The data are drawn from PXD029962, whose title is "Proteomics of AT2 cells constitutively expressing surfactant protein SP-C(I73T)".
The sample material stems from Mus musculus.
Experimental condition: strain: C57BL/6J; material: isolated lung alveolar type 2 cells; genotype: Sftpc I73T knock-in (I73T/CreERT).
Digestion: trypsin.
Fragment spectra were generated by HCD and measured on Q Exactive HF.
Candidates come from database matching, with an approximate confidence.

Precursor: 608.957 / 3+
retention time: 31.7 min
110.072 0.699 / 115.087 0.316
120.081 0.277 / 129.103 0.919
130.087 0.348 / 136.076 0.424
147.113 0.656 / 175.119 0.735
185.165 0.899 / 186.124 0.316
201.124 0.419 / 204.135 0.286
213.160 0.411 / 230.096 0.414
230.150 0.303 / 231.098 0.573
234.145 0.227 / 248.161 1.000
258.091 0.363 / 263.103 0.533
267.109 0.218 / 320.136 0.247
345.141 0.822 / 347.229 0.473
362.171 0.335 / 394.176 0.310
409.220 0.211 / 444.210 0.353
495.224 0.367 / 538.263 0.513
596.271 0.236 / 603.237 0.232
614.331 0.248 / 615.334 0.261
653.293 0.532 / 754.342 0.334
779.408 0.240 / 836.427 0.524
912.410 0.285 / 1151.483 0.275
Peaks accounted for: y1 +K = 147.113, y2 +S = 234.145, y3 +C(+57.02) = 394.176, y4 +T = 495.224, y5 +T = 596.271, y6 +G = 653.293, y7 +T = 754.342, y9 +GT = 912.410, b2 +IV = 213.160, y1-18 = 129.103, y1-17 = 130.087, y11-18 = 1151.483, a2 = 185.165, int TEN = 345.141, int VTEN = 444.210
Best match: IVTENVPC(+57.02)GTTGTTC(+57.02)SK, 0.99
Theoretical neutral mass: 1823.8393 Da
Share of listed intensity explained: 41%
Backbone bonds with an ion: 9 of 16
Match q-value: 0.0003
Source protein: Mucin-2 (Muc5b, E9Q5I3)
Residues: 942-958
Species: Mus musculus
Precursor neutral mass: 1823.849 Da
Order not fixed by the main ion series: I1-V2, T3-C8, G9-T10